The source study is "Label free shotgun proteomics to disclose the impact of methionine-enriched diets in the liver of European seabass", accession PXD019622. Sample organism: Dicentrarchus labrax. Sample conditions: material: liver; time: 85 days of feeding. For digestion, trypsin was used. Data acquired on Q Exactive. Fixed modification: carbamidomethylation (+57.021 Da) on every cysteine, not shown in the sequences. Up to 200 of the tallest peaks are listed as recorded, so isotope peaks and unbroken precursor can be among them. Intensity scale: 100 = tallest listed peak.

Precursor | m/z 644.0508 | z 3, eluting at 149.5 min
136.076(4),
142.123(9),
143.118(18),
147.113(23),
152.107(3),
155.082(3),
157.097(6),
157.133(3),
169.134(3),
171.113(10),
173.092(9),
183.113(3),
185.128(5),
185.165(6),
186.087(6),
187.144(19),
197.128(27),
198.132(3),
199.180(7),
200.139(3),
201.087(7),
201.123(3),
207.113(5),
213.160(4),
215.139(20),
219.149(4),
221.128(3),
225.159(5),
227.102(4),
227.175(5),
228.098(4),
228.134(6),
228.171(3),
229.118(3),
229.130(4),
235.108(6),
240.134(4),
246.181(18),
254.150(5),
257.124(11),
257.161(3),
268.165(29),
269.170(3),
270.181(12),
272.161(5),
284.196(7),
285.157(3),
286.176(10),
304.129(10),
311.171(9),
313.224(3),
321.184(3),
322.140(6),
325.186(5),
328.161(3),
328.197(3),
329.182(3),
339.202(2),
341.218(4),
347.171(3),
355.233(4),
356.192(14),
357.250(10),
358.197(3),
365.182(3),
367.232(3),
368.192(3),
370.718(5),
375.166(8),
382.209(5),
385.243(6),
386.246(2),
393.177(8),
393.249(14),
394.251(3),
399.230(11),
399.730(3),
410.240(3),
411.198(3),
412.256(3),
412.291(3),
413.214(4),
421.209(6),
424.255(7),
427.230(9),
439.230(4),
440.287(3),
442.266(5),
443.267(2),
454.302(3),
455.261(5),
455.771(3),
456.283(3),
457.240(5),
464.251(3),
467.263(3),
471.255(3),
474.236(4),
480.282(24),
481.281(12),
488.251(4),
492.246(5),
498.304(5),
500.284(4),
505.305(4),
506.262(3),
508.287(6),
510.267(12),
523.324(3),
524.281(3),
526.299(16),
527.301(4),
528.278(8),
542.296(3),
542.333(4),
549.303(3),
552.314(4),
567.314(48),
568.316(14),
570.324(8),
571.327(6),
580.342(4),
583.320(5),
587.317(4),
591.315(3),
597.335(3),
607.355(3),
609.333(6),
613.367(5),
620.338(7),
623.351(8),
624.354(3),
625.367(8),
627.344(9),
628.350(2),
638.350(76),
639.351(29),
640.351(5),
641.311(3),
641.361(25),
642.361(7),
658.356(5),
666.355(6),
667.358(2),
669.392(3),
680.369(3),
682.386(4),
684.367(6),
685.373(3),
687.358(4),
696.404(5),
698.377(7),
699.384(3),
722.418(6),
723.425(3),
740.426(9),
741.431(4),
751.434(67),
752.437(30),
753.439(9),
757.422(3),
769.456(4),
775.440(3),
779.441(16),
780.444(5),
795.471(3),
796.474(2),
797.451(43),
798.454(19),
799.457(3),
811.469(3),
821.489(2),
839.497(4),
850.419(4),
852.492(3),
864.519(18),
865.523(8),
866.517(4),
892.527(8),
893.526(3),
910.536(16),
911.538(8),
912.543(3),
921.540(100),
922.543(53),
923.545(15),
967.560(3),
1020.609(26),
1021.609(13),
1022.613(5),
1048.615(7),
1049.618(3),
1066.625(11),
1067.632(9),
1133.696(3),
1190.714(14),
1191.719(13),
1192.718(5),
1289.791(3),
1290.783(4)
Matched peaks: 143.118 -> internal AV-CO, 147.113 -> y1, 155.082 -> internal TA-H2O, 157.097 -> internal VG, 157.133 -> internal LA-CO, 171.113 -> internal AV, 173.092 -> internal TA, 185.128 -> internal LA, 185.165 -> internal LV-CO, 186.087 -> internal GGA, 187.144 -> a2, 197.128 -> y3^2, 199.180 -> internal LL-CO, 207.113 -> internal SF-CO, 213.160 -> internal LV, 215.139 -> b2, 227.175 -> internal LL, 228.134 -> internal AVG, 228.171 -> y2-H2O, 235.108 -> internal SF, 246.181 -> y2, 254.150 -> internal TAV-H2O, 257.124 -> internal GGAA, 268.165 -> b3-H2O, 269.170 -> b3-H2O iso1, 270.181 -> internal VGL, 272.161 -> internal TAV, 284.196 -> internal GLL, 285.157 -> internal AVGG, 286.176 -> b3, 304.129 -> internal SSF-H2O, 322.140 -> internal SSF, 329.182 -> internal TAVG, 341.218 -> internal AVGL, 355.233 -> internal GLLA, 357.250 -> a4, 367.232 -> b4-H2O, 385.243 -> b4, 386.246 -> b4 iso1, 393.177 -> internal ASSF, 393.249 -> y3, 394.251 -> y3 iso1, 421.209 -> internal SSFV, 424.255 -> b5-H2O, 442.266 -> b5, 443.267 -> b5 iso1, 480.282 -> y4, 481.281 -> y4 iso1, 542.333 -> a7, 549.303 -> y5-H2O, 552.314 -> b7-H2O, 567.314 -> y5, 568.316 -> y5 iso1, 570.324 -> b7, 571.327 -> b7 iso1, 613.367 -> a8, 620.338 -> y6-H2O, 623.351 -> b8-H2O, 624.354 -> b8-H2O iso1, 638.350 -> y6, 639.351 -> y6 iso1, 640.351 -> y6 iso2, 641.361 -> b8, 642.361 -> b8 iso1, 722.418 -> b9-H2O, 723.425 -> b9-H2O iso1, 740.426 -> b9, 741.431 -> b9 iso1, 751.434 -> y7, 752.437 -> y7 iso1, 753.439 -> y7 iso2, 769.456 -> a10, 779.441 -> b10-H2O, 780.444 -> b10-H2O iso1, 797.451 -> b10, 798.454 -> b10 iso1, 799.457 -> b10 iso2, 864.519 -> y8, 865.523 -> y8 iso1, 892.527 -> b11-H2O, 893.526 -> b11-H2O iso1, 910.536 -> b11, 911.538 -> b11 iso1, 912.543 -> b11 iso2, 921.540 -> y9, 922.543 -> y9 iso1, 923.545 -> y9 iso2, 1020.609 -> y10, 1021.609 -> y10 iso1, 1022.613 -> y10 iso2, 1048.615 -> b13-H2O, 1049.618 -> b13-H2O iso1, 1066.625 -> b13, 1067.632 -> b13 iso1, 1133.696 -> y11, 1190.714 -> y12, 1191.719 -> y12 iso1, 1192.718 -> y12 iso2, 1289.791 -> y13
Proposed peptide: ITAVGGAAVGLVGLLASSFVK
How sure: 99%
Runners-up: nothing close
Modified residues: none
Molecular formula: C89H152N22O25
Calculated monoisotopic mass: 1929.1299 Da
Error: +0.3 ppm
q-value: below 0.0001
From protein: Monocarboxylate transporter 10 (slc16a10, A0A8P4KS96)
Species: Dicentrarchus labrax
Measured neutral mass: 1929.131 Da